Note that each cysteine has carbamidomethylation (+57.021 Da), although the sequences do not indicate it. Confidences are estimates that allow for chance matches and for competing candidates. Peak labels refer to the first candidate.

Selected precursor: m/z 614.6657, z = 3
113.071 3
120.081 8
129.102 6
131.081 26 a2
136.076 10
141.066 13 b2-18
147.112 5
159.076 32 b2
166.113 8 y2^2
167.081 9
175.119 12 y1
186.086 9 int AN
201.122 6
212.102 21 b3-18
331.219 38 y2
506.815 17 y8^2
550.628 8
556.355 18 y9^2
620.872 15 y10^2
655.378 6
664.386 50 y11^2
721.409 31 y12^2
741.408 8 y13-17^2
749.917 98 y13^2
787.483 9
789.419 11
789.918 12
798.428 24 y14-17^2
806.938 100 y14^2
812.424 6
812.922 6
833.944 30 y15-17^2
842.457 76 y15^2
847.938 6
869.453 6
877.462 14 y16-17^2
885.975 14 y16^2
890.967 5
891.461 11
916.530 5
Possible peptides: {"ASANGNSEVVQLLLDRR": "99%"}
PTMs: none
Chemical formula: C76H132N26O27
Theoretical neutral mass: 1840.9755 Da
Intensity explained: 83%
Measured neutral mass: 1840.975 Da
Order taken from the database: V10-D15

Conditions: Sample species: Homo sapiens. Fragmentation used: HCD.